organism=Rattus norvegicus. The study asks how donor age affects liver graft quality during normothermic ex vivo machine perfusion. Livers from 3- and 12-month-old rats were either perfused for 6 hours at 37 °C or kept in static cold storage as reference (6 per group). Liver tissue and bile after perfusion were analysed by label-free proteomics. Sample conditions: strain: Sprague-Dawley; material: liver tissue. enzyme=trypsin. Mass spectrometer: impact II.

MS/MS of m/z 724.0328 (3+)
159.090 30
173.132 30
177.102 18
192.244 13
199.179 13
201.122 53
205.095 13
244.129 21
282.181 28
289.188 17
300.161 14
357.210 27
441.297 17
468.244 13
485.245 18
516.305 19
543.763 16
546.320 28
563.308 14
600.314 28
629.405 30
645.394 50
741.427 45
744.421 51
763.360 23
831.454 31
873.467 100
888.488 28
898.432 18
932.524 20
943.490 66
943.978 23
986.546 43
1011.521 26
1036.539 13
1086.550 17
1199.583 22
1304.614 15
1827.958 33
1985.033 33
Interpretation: GFGFPQGAFVTETWVSAVAAK (90%)
Modifications: none; Formula: C103H148N24O28; Monoisotopic mass: 2169.0895 Da; Error: -5.9 ppm; Share of listed intensity explained: 23%; Protein: aldehyde oxidase (Aox3, A0A8I5ZQJ3); Residues the ladder does not order: G1-F2, G3-E12, T13-W14, S16-V18, A19-K21
Peak identities: 159.090 immonium W; 177.102 a2; 201.122 y2-NH3; 205.095 b2; 289.188 y3; 546.320 y6; 600.314 internal PQGAFV; 645.394 y7; 932.524 y9